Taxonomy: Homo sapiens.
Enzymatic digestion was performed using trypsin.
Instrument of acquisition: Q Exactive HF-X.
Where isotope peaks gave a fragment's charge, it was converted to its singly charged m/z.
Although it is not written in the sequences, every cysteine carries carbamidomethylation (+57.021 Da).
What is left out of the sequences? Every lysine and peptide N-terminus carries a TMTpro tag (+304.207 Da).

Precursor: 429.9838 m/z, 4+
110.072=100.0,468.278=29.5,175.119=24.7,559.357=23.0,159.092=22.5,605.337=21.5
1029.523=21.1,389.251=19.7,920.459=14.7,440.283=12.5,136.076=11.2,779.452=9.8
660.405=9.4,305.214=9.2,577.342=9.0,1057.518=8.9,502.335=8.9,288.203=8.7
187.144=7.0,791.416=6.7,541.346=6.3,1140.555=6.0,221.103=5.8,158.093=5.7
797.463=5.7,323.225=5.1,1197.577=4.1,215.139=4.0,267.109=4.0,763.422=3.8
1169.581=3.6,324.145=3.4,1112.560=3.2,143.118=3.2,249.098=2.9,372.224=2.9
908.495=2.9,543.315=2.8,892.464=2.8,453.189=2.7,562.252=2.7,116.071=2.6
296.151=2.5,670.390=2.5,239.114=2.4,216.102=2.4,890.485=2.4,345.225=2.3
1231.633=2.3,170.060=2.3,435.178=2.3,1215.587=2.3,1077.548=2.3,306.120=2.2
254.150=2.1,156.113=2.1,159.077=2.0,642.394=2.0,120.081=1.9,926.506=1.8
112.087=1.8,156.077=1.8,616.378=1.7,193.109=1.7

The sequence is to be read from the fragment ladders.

The uncharged mass of the precursor at m/z 429.9838 (4+) is 1715.906 Da.

Reading the y ions from the C-terminus, with water plus a proton (19.018) as the start:
y1 175.119: +156.101 = R
y2 288.203: +113.084 = L/I
y3 389.251: +101.048 = T
y4 502.335: +113.084 = L/I
y5 559.357: +57.022 = G
y6 660.405: +101.048 = T
y7 797.463: +137.058 = H
y8 926.506: +129.043 = E
Last y ion to whole peptide (MH+): 790.41 = an unassigned stretch

b ions: N-terminus first, starting mass one proton (1.007):
b1 468.278: +467.271 = Y with the terminal +304.21
b2 605.337: +137.059 = H
b3 791.416: +186.079 = W
b4 920.459: +129.043 = E
b5 1057.518: +137.059 = H
b7 1215.587: +158.069 = tentatively A + S, or G + T, order unknown

Peptide: YHWEHTGLTLR | calculated mass: 1715.907 Da. These steps cannot tell L from I.

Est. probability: 99%
Fragment matches: imm H at 110.072, imm R-NH3 at 112.087, imm Y at 136.076, y1-NH3 at 158.093, int. TG at 159.077, imm W at 159.092, y1 at 175.119, int. LT-CO at 187.144, int. LT at 215.139, int. HT-H2O at 221.103, int. HT at 239.114, int. EH-H2O at 249.098, int. EH at 267.109, y2 at 288.203, int. HW-CO at 296.151, intact tag at 305.214, int. HW at 324.145, y3-NH3 at 372.224, y3 at 389.251, int. HWE-H2O at 435.178, a1 at 440.283, int. HWE at 453.189, b1 at 468.278, y4 at 502.335, y5-H2O at 541.346, y5 at 559.357, a2 at 577.342, b2 at 605.337, y6-H2O at 642.394, y6 at 660.405, a3 at 763.422, y7-H2O at 779.452, b3 at 791.416, y7 at 797.463, a4 at 892.464, y8-H2O at 908.495, b4 at 920.459, y8 at 926.506, a5 at 1029.523, b5 at 1057.518, b6-H2O at 1140.555, b7-H2O at 1197.577, b7 at 1215.587, y10-H2O at 1231.633